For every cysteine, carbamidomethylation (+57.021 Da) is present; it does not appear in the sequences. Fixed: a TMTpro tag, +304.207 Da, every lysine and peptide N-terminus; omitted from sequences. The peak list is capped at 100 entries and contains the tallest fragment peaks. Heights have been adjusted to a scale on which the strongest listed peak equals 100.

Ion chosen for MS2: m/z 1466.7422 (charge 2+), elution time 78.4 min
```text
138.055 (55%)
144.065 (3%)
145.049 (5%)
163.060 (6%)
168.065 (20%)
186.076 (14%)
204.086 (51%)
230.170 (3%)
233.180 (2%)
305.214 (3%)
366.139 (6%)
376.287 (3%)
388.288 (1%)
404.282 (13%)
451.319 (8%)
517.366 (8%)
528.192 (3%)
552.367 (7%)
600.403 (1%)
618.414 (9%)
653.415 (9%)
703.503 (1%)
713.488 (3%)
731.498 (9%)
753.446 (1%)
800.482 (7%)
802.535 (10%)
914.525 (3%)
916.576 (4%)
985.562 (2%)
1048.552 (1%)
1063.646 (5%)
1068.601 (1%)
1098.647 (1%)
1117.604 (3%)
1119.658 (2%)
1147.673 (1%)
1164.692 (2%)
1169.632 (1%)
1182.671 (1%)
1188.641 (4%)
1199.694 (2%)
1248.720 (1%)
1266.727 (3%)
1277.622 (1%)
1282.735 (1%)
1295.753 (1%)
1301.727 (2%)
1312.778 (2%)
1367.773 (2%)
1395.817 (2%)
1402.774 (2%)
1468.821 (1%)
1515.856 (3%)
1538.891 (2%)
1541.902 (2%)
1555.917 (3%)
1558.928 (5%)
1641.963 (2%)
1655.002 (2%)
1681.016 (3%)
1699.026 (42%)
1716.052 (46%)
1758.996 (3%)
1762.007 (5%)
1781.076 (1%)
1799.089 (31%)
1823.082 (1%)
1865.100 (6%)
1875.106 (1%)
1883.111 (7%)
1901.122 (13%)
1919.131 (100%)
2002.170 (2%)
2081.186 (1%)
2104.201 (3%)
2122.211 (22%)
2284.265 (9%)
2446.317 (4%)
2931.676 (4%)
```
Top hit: VLTLAN[+1216.4229]FTTK (90%)
Formula: C113[13C]14H212N16[15N]4O56
Theoretical neutral mass: 2931.4707 Da
Precursor error: -0.3 ppm
Share of listed intensity explained: 70%
Backbone bonds with an ion: 9 of 9
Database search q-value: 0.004
Protein: Thy-1 membrane glycoprotein (Thy1, P01830)
Location: 88-97
Taxon: Rattus norvegicus
Order not shown by the fragments: none
Identified fragments:
  138.055 HexNAc fragment
  144.065 HexNAc fragment
  168.065 HexNAc-2H2O
  186.076 HexNAc-H2O
  204.086 HexNAc
  305.214 intact tag
  366.139 HexHexNAc
  376.287 a1
  404.282 b1
  451.319 y1
  517.366 b2
  528.192 Hex2HexNAc
  552.367 y2
  600.403 b3-H2O
  618.414 b3
  653.415 y3
  703.503 a4
  713.488 b4-H2O
  731.498 b4
  800.482 y4
  802.535 b5
  914.525 y5
  916.576 b6
  985.562 y6
  1063.646 b7
  1098.647 y7
  1147.673 b8-NH3
  1164.692 b8
  1182.671 y8-NH3
  1199.694 y8
  1248.720 b9-NH3
  1295.753 y9-NH3
  1312.778 y9
  1716.052 Y0
  1919.131 Y1
  2122.211 Y2
  2284.265 Y3
  2446.317 Y4

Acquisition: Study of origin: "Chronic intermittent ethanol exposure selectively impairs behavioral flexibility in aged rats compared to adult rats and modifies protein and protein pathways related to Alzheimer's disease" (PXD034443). Organism: Rattus norvegicus. Sample details: material: hippocampus; time: aged (70 weeks old at start); tmt mix: ethanol gavage and water gavage rats; fraction: 20. enzyme=trypsin. The instrument was Q Exactive HF.